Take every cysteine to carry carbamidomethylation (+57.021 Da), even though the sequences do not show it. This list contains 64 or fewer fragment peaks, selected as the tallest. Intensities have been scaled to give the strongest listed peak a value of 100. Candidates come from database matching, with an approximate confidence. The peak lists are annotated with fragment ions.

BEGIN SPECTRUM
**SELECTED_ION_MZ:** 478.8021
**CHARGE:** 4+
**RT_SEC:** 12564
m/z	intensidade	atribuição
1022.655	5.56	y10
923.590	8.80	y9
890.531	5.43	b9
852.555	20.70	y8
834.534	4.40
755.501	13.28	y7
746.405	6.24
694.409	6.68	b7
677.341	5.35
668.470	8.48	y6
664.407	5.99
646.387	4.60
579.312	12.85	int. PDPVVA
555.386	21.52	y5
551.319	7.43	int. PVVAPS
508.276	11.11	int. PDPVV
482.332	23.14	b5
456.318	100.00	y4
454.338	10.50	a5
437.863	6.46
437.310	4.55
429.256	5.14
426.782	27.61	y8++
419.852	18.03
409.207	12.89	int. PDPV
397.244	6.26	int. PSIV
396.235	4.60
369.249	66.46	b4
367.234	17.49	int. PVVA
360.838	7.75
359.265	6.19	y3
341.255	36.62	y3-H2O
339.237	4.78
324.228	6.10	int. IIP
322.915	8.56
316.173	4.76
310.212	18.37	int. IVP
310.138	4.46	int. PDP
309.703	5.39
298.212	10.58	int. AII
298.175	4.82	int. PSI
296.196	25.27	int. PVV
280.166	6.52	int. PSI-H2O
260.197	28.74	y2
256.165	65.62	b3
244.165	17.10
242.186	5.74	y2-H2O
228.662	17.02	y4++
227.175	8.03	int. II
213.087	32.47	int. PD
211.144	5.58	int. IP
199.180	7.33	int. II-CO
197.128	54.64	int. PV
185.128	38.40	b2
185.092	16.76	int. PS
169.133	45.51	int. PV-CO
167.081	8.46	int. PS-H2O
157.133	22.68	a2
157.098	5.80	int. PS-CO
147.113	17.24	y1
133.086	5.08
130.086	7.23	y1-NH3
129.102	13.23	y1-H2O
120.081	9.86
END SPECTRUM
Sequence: LAAIIPDPVVAPSIVPVLK
ID confidence: very high
PTMs: none
Precursor mass error: -0.8 ppm
Explained intensity: 88%
Cleavages seen: 15 of 18
Organism: Homo sapiens
Neutral mass: 1911.179 Da

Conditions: Organism of origin: Homo sapiens. Experimental condition: material: colorectal tissue, microdissected cells (FFPE); clinical group: adenoma. Protein cleavage by trypsin. The technique used to fragment the peptides was HCD.